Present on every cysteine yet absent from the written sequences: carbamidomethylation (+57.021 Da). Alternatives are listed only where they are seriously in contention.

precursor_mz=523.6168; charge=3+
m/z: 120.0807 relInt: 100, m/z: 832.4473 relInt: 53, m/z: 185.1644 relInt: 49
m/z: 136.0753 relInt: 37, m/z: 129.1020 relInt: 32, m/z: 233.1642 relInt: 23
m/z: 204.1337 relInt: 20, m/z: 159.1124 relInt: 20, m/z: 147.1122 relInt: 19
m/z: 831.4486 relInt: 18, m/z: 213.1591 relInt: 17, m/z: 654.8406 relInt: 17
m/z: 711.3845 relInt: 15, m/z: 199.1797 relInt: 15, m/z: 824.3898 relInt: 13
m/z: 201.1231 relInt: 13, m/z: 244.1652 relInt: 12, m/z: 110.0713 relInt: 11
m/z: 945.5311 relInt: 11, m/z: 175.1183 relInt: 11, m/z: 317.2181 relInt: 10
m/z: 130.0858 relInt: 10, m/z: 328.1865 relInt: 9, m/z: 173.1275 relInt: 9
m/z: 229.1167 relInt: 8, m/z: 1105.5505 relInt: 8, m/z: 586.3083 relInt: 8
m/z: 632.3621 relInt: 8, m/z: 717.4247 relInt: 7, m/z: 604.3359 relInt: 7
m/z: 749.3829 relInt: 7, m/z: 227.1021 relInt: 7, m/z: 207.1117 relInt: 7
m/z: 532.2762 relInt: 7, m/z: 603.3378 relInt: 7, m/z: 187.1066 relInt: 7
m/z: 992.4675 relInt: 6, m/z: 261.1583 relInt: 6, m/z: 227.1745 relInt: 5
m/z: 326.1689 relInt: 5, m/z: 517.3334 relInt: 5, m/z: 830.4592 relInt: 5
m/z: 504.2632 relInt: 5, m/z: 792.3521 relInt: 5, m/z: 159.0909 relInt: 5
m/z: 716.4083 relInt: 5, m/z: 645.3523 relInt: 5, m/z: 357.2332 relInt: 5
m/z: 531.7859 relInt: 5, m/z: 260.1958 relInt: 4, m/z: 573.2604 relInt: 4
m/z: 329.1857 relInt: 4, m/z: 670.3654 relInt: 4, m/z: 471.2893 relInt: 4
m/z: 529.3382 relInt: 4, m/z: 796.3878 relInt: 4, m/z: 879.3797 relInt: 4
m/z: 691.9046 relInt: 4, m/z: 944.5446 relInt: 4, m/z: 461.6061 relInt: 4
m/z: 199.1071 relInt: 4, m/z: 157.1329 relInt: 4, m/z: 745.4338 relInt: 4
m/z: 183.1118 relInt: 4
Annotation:
- 120.0807: immonium F
- 129.1020: y_1-H2O
- 130.0858: y_1-NH3
- 136.0753: immonium Y
- 147.1122: y_1
- 159.1124: y_3^2
- 173.1275: internal SL-CO
- 183.1118: internal SL-H2O
- 187.1066: y_2-NH3
- 199.1797: internal LI-CO
- 201.1231: internal SL
- 204.1337: y_2
- 227.1745: internal LI
- 229.1167: internal LD
- 233.1642: a_2
- 261.1583: b_2
- 317.2181: y_3
- 517.3334: y_5
- 632.3621: y_6
- 654.8406: y_11^2
- 711.3845: y_12^2
- 824.3898: b_6
Candidate: FLDRYEIDSLIGK
Estimated probability: 0.99
Modified residues: none | Chemical formula: C72H113N17O22 | Explained intensity: 52% | Bond coverage: 8 of 12 | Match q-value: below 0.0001 | Organism: Nasonia vitripennis | Stretches of unproven order: D3-E6, S9-L10

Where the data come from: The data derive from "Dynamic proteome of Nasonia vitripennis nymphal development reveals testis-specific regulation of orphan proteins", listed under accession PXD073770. In terms of species, the sample is from Nasonia vitripennis. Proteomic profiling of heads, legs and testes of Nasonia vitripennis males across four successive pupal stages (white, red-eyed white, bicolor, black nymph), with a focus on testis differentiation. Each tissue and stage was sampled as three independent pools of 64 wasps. Proteins were proteolysed with trypsin. Recorded on Q Exactive HF.